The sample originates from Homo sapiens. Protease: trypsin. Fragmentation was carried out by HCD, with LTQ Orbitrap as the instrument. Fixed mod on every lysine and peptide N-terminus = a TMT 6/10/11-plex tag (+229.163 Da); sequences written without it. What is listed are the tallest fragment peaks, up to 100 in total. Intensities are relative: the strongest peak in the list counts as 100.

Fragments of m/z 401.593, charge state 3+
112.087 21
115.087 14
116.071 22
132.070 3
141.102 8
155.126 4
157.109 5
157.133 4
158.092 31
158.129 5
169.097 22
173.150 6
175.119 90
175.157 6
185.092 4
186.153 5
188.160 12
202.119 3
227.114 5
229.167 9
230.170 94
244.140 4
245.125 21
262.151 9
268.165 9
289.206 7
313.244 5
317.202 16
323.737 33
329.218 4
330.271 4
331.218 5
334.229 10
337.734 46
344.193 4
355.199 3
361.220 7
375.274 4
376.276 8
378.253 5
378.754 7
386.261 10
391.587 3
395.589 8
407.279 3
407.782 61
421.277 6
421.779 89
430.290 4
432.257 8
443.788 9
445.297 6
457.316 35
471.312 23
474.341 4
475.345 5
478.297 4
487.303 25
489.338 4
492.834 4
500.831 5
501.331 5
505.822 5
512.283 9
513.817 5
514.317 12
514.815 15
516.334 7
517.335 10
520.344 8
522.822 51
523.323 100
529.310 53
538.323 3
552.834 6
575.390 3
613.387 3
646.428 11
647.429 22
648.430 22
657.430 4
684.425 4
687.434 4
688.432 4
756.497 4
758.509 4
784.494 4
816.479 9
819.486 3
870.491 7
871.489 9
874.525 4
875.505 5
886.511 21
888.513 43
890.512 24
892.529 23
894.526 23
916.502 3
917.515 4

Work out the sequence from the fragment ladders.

Precursor (3+) at m/z 401.593: neutral mass 1201.757 Da.

The y series is read from the C-terminus and starts from water plus a proton (19.018):
y1 175.119: +156.101 = R
y2 262.151: +87.032 = S
y3 361.220: +99.069 = V
y4 432.257: +71.037 = A
y5 529.310: +97.053 = P
Between the last y ion and the whole peptide (MH+): 673.45 = a gap, perhaps K(+229.16) + S, after taking off the terminal +229.16

The steps fix [673.45 Da]PAVSR, where a mass stands for residues that they leave open.

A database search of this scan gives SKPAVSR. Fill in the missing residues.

673.45: (+229.16)-SK(+229.16), 673.453 by calculation
The peptide's calculated mass is 1201.755 Da.

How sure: 99%
Fragment annotation: {"cleaved tag": 230.170, "y1": 175.119, "b4^2+": 421.779, "y5": 529.310, "b2^2+": 337.734, "y1-17": 158.092, "b5^2+": 471.312, "y2-17": 245.125, "imm. R-17": 112.087, "b1": 317.202, "b3^2+": 386.261, "y6^2+": 443.788, "internal-PAV": 268.165, "y5-17": 512.283, "y2": 262.151, "y4": 432.257, "prec-18^3+": 395.589, "a1": 289.206, "y3": 361.220, "b6-18^2+": 505.822, "y1-18": 157.109, "b2-17": 657.430, "y3-17": 344.193, "b2-17^2+": 329.218, "y2-18": 244.140, "internal-PAVS": 355.199}